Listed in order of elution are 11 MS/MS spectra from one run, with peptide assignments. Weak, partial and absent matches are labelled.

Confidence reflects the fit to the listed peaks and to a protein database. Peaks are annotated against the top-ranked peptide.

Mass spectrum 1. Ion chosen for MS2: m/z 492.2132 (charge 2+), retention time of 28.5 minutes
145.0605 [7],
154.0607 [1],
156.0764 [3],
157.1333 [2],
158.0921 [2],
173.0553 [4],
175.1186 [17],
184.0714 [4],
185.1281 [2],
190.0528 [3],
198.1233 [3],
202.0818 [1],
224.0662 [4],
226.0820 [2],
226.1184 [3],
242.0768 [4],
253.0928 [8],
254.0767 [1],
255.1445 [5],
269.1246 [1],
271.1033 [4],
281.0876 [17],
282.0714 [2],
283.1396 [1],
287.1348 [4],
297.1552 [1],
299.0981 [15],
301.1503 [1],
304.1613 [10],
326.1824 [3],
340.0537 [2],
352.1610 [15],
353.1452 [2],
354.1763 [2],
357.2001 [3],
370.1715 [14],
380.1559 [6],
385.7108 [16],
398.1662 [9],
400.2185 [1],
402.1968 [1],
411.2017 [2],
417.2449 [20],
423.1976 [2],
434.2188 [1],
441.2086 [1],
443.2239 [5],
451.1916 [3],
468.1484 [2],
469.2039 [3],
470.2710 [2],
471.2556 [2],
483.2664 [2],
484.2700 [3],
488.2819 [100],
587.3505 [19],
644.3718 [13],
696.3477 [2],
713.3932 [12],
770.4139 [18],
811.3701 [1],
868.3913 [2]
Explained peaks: none made
Putative peptide: unidentified
Neutral mass: 982.412 Da

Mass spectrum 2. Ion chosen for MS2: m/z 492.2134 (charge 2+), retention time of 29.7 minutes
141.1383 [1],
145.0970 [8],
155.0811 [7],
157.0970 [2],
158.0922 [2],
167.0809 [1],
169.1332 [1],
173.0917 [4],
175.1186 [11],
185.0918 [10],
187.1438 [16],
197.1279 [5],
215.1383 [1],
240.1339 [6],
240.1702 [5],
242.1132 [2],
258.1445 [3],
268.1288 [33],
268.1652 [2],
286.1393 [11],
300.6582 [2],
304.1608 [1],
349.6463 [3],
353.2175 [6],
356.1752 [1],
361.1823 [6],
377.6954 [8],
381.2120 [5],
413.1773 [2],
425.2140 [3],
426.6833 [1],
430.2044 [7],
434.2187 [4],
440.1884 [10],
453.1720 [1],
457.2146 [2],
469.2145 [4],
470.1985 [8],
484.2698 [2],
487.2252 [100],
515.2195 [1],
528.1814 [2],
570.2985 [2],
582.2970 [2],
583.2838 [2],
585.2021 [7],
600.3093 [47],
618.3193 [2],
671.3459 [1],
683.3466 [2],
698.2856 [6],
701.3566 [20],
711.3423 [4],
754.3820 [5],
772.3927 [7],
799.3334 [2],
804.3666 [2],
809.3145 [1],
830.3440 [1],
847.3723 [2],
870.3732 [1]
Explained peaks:
487.2252	y5-H3PO4
600.3093	y6-H3PO4
268.1288	b3-H2O
701.3566	y7-H3PO4
187.1438	internal-TL-CO
175.1186	y1
286.1393	b3
185.0918	b2
145.0970	internal-AT-CO
585.2021	y5
772.3927	y8-H3PO4
430.2044	y4-H3PO4
155.0811	internal-AT-H2O
698.2856	y6
361.1823	y3
381.2120	b4-H2O
197.1279	internal-TL-H2O
173.0917	internal-AT
258.1445	a3
349.6463	y6 2+
300.6582	y6-H3PO4 2+
528.1814	y4
158.0922	y1-NH3
799.3334	y7
157.0970	a2
426.6833	y8-H2O 2+
215.1383	internal-TL
167.0809	b2-H2O
304.1608	y2
870.3732	y8
Putative peptide: (ac)-AATLGS(ph)GER
Estimated confidence: very high, 99%
Formula: C36H63N12O18P
Mass error: +0.2 ppm
Intensity explained: 78%
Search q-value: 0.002
Neutral mass: 982.412 Da
Stretches of unproven order: none

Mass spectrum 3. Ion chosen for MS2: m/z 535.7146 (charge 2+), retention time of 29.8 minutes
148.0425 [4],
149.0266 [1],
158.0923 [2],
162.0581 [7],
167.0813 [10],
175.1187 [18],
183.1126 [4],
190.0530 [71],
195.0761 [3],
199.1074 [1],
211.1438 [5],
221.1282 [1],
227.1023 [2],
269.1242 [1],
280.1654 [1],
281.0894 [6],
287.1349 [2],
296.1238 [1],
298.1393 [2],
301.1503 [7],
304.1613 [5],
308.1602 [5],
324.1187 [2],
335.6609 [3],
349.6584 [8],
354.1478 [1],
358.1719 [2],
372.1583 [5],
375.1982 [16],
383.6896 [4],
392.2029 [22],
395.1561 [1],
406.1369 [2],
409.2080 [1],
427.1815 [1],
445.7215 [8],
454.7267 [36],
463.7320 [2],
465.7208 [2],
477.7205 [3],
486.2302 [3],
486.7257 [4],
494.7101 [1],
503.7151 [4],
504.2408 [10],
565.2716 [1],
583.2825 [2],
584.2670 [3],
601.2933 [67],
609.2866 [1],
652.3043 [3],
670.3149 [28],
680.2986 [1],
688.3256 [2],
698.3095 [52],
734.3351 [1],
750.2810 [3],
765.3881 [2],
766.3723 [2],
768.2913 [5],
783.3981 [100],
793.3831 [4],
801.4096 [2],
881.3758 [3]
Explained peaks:
783.3981	y7-H3PO4
190.0530	b1
601.2933	y5
670.3149	y6-H3PO4
392.2029	y7-H3PO4 2+
175.1187	y1
375.1982	y3
504.2408	y4
162.0581	a1
301.1503	y5 2+
281.0894	internal-LS(ph)
372.1583	b3-H3PO4
768.2913	y6
304.1613	y2
486.7257	p-H3PO4 2+
503.7151	p-CH4SO 2+
335.6609	y6-H3PO4 2+
486.2302	y4-H2O
881.3758	y7
584.2670	y5-NH3
750.2810	y6-H2O
158.0923	y1-NH3
227.1023	internal-PE
358.1719	y3-NH3
298.1393	internal-PEA
583.2825	y5-H2O
406.1369	b3-CH4SO
287.1349	y2-NH3
199.1074	internal-PE-CO
427.1815	internal-PEAE
Putative peptide: (ac)-M(ox)LS(ph)PEAER
Estimated confidence: very high, 99%
Formula: C40H68N11O19PS
Mass error: -0.4 ppm
Intensity explained: 69%
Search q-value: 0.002
Neutral mass: 1069.415 Da
Stretches of unproven order: none

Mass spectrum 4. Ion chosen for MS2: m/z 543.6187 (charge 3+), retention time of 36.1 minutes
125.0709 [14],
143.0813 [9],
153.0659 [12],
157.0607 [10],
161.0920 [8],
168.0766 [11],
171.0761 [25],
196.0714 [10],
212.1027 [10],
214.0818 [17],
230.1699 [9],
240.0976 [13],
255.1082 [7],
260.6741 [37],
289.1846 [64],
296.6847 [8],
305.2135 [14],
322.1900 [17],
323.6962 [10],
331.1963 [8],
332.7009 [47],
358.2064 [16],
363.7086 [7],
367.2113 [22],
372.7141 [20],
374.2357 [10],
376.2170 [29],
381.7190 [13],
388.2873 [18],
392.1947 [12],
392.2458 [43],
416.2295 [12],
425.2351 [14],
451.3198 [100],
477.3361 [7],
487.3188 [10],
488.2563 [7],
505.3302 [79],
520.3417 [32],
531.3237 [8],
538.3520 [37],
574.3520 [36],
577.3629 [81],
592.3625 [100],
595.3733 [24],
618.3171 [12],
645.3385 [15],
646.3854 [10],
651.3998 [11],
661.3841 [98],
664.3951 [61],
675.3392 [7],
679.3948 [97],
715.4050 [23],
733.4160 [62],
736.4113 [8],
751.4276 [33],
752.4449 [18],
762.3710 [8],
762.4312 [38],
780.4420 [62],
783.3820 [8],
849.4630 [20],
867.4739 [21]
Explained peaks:
451.3198	y1
592.3625	b3
661.3841	b4-H2O
679.3948	b4
577.3629	y3-H3PO4
505.3302	b2
289.1846	y3-H3PO4 2+
780.4420	b5
664.3951	y4-H3PO4
332.7009	y4-H3PO4 2+
392.2458	b1
762.4312	b5-H2O
260.6741	y2-H3PO4 2+
574.3520	b3-H2O
751.4276	y5-H3PO4
520.3417	y2-H3PO4
376.2170	y5-H3PO4 2+
867.4739	b6
849.4630	b6-H2O
752.4449	a5
305.2135	whole tag
618.3171	y2
651.3998	a4
487.3188	b2-H2O
762.3710	y4
477.3361	a2
675.3392	y3
Putative peptide: (tmtpro)-SLSSTSSGS(ph)K(tmtpro)
Estimated confidence: high, 95%
Next best: (tmtpro)-SLSSTSS(ph)GSK(tmtpro) - very low, 5%
Same sequence; the site is what is uncertain.
Formula: C52[13C]14H116N13[15N]4O27P
Mass error: +1.7 ppm
Intensity explained: 68%
Neutral mass: 1627.834 Da
Stretches of unproven order: none

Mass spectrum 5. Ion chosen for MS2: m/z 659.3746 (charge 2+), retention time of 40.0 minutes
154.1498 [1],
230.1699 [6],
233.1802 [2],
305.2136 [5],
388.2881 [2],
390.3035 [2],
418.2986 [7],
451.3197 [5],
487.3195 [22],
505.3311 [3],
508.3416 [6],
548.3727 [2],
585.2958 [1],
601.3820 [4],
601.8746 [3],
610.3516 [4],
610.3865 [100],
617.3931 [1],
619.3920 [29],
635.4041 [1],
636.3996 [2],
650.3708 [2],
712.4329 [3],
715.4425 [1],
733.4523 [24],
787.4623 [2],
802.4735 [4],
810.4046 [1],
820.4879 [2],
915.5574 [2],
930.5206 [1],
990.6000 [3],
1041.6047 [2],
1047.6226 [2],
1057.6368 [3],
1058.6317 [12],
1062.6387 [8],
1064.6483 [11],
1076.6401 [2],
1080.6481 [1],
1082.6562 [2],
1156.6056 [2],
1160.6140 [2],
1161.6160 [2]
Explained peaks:
610.3865	p-H3PO4 2+
733.4523	y5
487.3195	b2-H3PO4
418.2986	b1
508.3416	y2
305.2136	whole tag
451.3197	y1
802.4735	y6-H3PO4
712.4329	b5-H3PO4
390.3035	a1
650.3708	p-H2O 2+
636.3996	y4
585.2958	b2
810.4046	b5
Putative peptide: (tmtpro)-IS(ph)PAGGK(tmtpro)
Estimated confidence: low, 60%
Neutral mass: 1316.735 Da

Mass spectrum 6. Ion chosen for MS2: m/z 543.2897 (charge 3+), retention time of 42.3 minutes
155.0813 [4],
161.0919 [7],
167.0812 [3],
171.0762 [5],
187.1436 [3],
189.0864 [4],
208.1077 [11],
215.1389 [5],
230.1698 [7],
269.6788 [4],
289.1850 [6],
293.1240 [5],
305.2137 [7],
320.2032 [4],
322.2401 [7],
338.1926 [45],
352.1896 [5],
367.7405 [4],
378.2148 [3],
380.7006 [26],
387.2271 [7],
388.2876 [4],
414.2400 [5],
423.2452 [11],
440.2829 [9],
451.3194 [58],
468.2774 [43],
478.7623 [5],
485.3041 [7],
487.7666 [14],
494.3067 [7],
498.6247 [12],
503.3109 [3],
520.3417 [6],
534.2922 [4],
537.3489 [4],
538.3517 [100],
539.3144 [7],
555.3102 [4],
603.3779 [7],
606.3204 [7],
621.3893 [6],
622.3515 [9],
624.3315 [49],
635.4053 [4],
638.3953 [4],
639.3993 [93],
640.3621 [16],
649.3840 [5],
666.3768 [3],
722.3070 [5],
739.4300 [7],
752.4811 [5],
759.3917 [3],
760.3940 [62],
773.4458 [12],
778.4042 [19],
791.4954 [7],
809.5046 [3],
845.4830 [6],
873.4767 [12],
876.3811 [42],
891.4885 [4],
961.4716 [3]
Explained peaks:
538.3517	y2
639.3993	y3
451.3194	y1
624.3315	b3-H3PO4
468.2774	b1
876.3811	b5
778.4042	b5-H3PO4
440.2829	a1
791.4954	y5-H2O
161.0919	internal-TS-CO
305.2137	whole tag
621.3893	y3-H2O
520.3417	y2-H2O
722.3070	b3
215.1389	internal-LT
171.0762	internal-TS-H2O
752.4811	y4
555.3102	b2
189.0864	internal-TS
269.6788	y2 2+
891.4885	b6-H3PO4
155.0813	internal-PG
320.2032	y3 2+
367.7405	y4-H2O 2+
809.5046	y5
187.1436	internal-LT-CO
Putative peptide: (tmtpro)-YSS(ph)PGLTSK(tmtpro)
Estimated confidence: high, 95%
Formula: C57[13C]14H117N12[15N]4O24P
Mass error: -2.6 ppm
Intensity explained: 58%
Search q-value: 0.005
Neutral mass: 1626.847 Da
Stretches of unproven order: none

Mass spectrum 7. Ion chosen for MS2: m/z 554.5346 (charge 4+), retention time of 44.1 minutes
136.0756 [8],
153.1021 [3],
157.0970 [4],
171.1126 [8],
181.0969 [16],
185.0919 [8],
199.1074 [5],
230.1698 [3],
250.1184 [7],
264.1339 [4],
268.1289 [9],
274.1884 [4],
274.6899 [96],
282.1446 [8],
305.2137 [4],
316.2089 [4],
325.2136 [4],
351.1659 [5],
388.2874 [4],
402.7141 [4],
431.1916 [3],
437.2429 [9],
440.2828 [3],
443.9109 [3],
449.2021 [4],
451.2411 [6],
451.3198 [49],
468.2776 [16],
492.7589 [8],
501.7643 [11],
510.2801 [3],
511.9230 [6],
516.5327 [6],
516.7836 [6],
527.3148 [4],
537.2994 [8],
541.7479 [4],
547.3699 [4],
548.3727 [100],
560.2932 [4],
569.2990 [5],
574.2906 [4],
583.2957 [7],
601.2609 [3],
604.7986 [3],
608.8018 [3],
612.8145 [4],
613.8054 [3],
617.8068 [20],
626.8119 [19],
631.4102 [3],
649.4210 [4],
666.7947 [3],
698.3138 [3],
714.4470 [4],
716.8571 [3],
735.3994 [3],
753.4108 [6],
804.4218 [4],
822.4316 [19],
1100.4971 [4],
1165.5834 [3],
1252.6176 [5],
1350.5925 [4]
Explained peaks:
548.3727	y2
274.6899	y2 2+
451.3198	y1
822.4316	b5-H3PO4
468.2776	b1
181.0969	internal-PT-H2O
171.1126	internal-PT-CO
136.0756	imm Y
537.2994	b2-H2O
185.0919	internal-SP
753.4108	b4
199.1074	internal-PT
305.2137	whole tag
325.2136	y3 2+
649.4210	y3
157.0970	internal-SP-CO
1350.5925	b9-H2O
1100.4971	b7-H2O
449.2021	internal-PTYS
316.2089	y3-H2O 2+
527.3148	a2
440.2828	a1
735.3994	b4-H2O
631.4102	y3-H2O
Putative peptide: (tmtpro)-YSPTS(ph)PTYSPTTPK(tmtpro)
Estimated confidence: moderate, 70%
Next best: (tmtpro)-YSPTSPTYS(ph)PTTPK(tmtpro) - very low, 5%; (tmtpro)-YS(ph)PTSPTYSPTTPK(tmtpro) - very low, 5%
Same sequence; the site is what is uncertain.
Neutral mass: 2214.109 Da

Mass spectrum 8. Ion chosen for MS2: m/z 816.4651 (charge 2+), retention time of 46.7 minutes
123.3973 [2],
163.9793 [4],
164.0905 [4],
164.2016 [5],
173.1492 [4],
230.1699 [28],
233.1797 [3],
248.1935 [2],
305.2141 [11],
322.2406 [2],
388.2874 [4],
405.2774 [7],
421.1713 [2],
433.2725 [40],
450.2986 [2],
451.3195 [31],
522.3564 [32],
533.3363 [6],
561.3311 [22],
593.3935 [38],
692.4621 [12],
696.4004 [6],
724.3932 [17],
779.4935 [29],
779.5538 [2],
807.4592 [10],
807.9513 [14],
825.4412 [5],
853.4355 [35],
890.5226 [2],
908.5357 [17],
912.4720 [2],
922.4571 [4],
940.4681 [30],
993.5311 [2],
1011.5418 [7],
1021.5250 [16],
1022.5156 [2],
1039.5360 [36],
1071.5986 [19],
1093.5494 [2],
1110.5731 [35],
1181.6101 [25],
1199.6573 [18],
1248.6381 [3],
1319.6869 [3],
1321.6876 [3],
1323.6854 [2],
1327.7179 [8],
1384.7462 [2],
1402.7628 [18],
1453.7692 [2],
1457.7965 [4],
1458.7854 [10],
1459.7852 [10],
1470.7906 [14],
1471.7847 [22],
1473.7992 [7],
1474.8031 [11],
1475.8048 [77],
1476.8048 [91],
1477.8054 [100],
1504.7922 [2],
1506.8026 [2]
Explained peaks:
433.2725	b1
593.3935	y3
1039.5360	b6
853.4355	b4
1110.5731	b7
522.3564	y2
451.3195	y1
940.4681	b5
779.4935	y5
1181.6101	b8
561.3311	b2
1071.5986	y7
1199.6573	y8
724.3932	b3
908.5357	y6
1021.5250	b6-H2O
807.9513	p-NH3 2+
692.4621	y4
305.2141	whole tag
807.4592	p-H2O 2+
405.2774	a1
1011.5418	a6
696.4004	a3
533.3363	a2
825.4412	a4
922.4571	b5-H2O
1022.5156	b6-NH3
890.5226	y6-H2O
1093.5494	b7-NH3
912.4720	a5
421.1713	internal-QYE
Putative peptide: (tmtpro)-QQYESVAAK(tmtpro)
Estimated confidence: very high, 99%
Formula: C60[13C]14H120N14[15N]4O22
Mass error: -1.2 ppm
Intensity explained: 54%
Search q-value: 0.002
Neutral mass: 1630.916 Da
Stretches of unproven order: none

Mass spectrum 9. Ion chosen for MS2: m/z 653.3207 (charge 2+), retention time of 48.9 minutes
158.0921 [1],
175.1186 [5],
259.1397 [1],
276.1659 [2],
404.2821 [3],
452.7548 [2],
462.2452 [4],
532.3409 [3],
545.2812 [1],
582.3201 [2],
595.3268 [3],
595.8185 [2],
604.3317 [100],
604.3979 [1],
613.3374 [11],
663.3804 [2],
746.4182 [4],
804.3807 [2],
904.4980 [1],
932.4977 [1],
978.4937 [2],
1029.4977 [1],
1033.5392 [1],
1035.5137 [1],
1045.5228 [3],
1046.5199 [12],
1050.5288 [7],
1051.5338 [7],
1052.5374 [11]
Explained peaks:
604.3317	p-H3PO4 2+
175.1186	y1
746.4182	b4-H3PO4
462.2452	y3
404.2821	b1
532.3409	b2
804.3807	y6-H3PO4
663.3804	b3
276.1659	y2
545.2812	y4-H3PO4
932.4977	b5-H3PO4
158.0921	y1-NH3
1033.5392	b6-H3PO4
259.1397	y2-NH3
Putative peptide: (tmtpro)-VQMT(ph)WTR
Estimated confidence: high, 95%
Formula: C48[13C]7H90N13[15N]2O17PS
Mass error: -0.3 ppm
Intensity explained: 66%
Neutral mass: 1304.627 Da
Stretches of unproven order: none

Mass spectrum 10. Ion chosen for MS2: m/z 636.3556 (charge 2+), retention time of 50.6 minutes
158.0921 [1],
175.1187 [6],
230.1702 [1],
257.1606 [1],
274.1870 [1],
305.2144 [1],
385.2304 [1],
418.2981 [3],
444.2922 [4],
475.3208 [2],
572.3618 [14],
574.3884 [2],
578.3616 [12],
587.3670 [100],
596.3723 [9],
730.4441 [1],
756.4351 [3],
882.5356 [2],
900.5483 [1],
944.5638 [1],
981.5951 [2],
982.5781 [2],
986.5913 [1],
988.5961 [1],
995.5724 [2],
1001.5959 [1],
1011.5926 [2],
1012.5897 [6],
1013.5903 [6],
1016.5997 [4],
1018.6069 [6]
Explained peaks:
587.3670	p-H3PO4 2+
175.1187	y1
444.2922	y4
418.2981	b1
756.4351	y8-H3PO4
574.3884	b3
475.3208	b2
730.4441	b5-H3PO4
257.1606	y2-NH3
305.2144	whole tag
900.5483	b7-H3PO4
274.1870	y2
158.0921	y1-NH3
Putative peptide: (tmtpro)-LGVS(ph)SGLVR
Estimated confidence: moderate, 80%
Next best: (tmtpro)-LGVSS(ph)GLVR - very low, 10%
Same sequence; the site is what is uncertain.
Neutral mass: 1270.697 Da

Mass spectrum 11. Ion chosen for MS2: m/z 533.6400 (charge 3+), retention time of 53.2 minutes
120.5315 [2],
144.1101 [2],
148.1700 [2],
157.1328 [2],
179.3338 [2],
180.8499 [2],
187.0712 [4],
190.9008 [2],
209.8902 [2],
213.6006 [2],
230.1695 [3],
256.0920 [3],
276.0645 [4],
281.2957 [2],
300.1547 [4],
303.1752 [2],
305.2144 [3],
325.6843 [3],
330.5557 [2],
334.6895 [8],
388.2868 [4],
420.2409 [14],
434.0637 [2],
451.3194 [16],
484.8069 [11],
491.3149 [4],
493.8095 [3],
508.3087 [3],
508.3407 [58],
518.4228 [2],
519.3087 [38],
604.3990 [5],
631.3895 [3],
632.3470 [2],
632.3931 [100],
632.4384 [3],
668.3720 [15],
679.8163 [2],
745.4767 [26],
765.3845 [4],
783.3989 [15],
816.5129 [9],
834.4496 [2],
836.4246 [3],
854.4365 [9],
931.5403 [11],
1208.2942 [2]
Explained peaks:
632.3931	b3
508.3407	y2
519.3087	b2
745.4767	b4
451.3194	y1
668.3720	y3
783.3989	y4
420.2409	b1
931.5403	b6
816.5129	b5
854.4365	y5
334.6895	y3 2+
604.3990	a3
491.3149	a2
187.0712	internal-AD
300.1547	internal-IAD
765.3845	y4-H2O
276.0645	internal-DC(cam)
305.2144	whole tag
836.4246	y5-H2O
Putative peptide: (tmtpro)-DVIIADC(cam)GK(tmtpro)
Estimated confidence: very high, 99%
Formula: C57[13C]14H121N13[15N]4O21S
Mass error: -0.8 ppm
Intensity explained: 83%
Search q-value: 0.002
Neutral mass: 1597.898 Da
Stretches of unproven order: none

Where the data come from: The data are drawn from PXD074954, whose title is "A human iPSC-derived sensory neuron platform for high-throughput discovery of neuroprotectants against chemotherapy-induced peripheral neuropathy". The sample was prepared from Homo sapiens. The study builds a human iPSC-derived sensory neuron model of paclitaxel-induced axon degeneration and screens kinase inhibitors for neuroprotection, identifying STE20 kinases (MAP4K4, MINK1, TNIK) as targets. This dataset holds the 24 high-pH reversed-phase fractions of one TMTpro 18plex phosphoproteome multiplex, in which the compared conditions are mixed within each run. Conditions of this sample: run type: fraction series; extract: Fe-NTA phosphopeptide enrichment; fraction: 3. Enzyme used for proteolysis: trypsin. The spectra come from Orbitrap Ascend, and fragmentation was by HCD.